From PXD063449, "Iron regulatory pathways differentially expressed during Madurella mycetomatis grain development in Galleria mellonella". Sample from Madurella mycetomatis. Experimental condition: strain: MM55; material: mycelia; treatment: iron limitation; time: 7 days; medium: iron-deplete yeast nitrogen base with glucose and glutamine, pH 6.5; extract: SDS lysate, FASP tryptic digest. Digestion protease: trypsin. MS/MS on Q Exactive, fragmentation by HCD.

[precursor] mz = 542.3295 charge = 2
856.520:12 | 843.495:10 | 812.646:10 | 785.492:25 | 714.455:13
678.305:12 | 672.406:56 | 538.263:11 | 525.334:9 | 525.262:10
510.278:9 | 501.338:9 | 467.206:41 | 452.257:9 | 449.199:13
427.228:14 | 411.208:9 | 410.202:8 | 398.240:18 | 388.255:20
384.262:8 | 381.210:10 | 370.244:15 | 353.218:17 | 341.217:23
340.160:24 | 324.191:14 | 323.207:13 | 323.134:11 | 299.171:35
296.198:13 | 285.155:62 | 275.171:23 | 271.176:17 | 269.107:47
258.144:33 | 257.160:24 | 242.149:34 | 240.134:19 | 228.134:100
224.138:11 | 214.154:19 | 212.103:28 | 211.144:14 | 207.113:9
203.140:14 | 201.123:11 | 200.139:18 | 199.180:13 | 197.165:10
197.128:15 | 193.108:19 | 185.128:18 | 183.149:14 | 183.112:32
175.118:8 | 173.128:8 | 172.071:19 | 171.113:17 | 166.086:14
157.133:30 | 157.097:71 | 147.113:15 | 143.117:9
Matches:
  GVAALGNLLQK (confidence 99%)
Formula: C48H86N14O14; Precursor error: -0.3 ppm; Backbone bonds with an ion: 8 of 10; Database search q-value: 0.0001; Source protein: ATP synthase subunit 5, mitochondrial (MMYC01_205535, A0A175VUL2); Protein's organism: Madurella mycetomatis; Neutral mass: 1082.644 Da; Stretches of unproven order: G1-V2, G6-N7
Peaks accounted for: b3 = 228.13 | b2 = 157.10 | int. LGN = 285.16 | y6 = 672.41 | b4 = 299.17 | int. VAA = 242.15 | y2-NH3 = 258.14 | y7 = 785.49 | y2-H2O = 257.16 | int. NLL = 341.22 | y2 = 275.17 | y3 = 388.26 | a3 = 200.14 | int. LGNL = 398.24 | a4 = 271.18 | y1 = 147.11 | y3-H2O = 370.24 | y8 = 856.52 | y4 = 501.34